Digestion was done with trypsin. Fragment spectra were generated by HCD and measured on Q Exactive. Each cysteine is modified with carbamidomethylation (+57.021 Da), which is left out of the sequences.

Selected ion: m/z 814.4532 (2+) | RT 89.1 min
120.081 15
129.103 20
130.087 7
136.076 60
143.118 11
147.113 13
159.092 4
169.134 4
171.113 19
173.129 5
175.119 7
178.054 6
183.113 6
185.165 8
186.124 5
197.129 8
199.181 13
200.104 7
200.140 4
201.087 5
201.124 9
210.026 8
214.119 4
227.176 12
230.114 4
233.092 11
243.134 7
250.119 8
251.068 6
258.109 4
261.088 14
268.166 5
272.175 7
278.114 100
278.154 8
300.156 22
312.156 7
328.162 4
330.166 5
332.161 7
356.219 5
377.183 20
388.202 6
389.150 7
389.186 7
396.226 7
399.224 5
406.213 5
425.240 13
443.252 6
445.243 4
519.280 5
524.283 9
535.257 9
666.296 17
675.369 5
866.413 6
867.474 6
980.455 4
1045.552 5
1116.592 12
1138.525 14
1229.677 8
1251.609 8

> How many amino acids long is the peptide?
Its length is 15 residues.

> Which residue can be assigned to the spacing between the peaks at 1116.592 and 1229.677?
Measured gap 113.085 versus residue mass 113.084: a match to leucine or isoleucine (L/I).

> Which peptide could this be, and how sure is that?
VAEVIAEQLGVEKDK (high, 99%)

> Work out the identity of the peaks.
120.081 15 ?
129.103 20 y1-18
130.087 7 y1-17
136.076 60 ?
143.118 11 a2
147.113 13 y1
159.092 4 ?
169.134 4 ?
171.113 19 b2
173.129 5 ?
175.119 7 ?
178.054 6 ?
183.113 6 ?
185.165 8 ?
186.124 5 ?
197.129 8 ?
199.181 13 ?
200.104 7 ?
200.140 4 ?
201.087 5 ?
201.124 9 ?
210.026 8 ?
214.119 4 ?
227.176 12 ?
230.114 4 ?
233.092 11 ?
243.134 7 ?
250.119 8 ?
251.068 6 ?
258.109 4 ?
261.088 14 ?
268.166 5 ?
272.175 7 ?
278.114 100 ?
278.154 8 ?
300.156 22 b3
312.156 7 ?
328.162 4 ?
330.166 5 ?
332.161 7 ?
356.219 5 ?
377.183 20 ?
388.202 6 ?
389.150 7 ?
389.186 7 ?
396.226 7 ?
399.224 5 b4
406.213 5 ?
425.240 13 ?
443.252 6 ?
445.243 4 ?
519.280 5 y4
524.283 9 ?
535.257 9 ?
666.296 17 ?
675.369 5 y6
866.413 6 ?
867.474 6 ?
980.455 4 ?
1045.552 5 y9
1116.592 12 y10
1138.525 14 ?
1229.677 8 y11
1251.609 8 ?